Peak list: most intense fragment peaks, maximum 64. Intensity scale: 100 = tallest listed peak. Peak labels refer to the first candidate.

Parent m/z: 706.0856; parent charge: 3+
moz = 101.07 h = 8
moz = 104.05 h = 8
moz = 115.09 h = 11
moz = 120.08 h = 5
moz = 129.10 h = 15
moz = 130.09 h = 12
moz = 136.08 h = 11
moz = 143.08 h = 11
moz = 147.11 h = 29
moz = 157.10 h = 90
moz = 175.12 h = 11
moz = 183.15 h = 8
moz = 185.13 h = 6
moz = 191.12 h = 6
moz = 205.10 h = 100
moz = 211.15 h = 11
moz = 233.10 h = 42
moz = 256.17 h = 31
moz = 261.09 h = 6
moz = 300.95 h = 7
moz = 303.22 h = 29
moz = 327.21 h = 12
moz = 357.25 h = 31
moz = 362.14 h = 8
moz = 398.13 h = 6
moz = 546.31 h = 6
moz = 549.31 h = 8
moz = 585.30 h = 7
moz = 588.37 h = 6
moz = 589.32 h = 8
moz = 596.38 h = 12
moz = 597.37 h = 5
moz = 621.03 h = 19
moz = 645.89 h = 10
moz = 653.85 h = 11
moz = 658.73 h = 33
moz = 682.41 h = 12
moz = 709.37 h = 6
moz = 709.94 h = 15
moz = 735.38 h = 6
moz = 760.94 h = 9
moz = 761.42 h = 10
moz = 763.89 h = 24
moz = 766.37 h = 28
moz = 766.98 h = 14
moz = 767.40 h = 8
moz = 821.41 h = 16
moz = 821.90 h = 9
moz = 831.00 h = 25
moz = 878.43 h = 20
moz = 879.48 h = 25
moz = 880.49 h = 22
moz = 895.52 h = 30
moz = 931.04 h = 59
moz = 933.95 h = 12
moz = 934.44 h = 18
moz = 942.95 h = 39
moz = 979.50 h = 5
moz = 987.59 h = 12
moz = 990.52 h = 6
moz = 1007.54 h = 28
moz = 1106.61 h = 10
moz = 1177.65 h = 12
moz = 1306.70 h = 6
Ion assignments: 147.11 = y1+ | 357.25 = y3+ | 596.38 = y6+ | 588.37 = y11++ | 645.89 = y12++ | 709.94 = y13++ | 831.00 = y15++ | 895.52 = y16++ | 931.04 = y17++ | 621.03 = y17+++ | 987.59 = y18++ | 658.73 = y18+++ | 682.41 = y19+++ | 143.08 = b2+ | 256.17 = b3+ | 327.21 = b4+ | 585.30 = b6+ | 549.31 = b10++ | 760.94 = b14++ | 880.49 = b17++ | 129.10 = y1-H2O+ | 130.09 = y1-NH3+ | 589.32 = b11-NH3++ | 115.09 = a2+ | 101.07 = imm(Q)
Proposed sequence: AAIAEELKDRPVVQPAAPIK (prob. 0.99)
Modifications: none; Formula: C95H162N26O28; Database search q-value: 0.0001; Species: Carnobacterium maltaromaticum; Observed mass: 2115.235 Da

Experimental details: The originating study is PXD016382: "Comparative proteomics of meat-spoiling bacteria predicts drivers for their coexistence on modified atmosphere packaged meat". Enzymatic digestion was performed using trypsin. The instrument was Q Exactive HF-X, and the fragmentation method was HCD.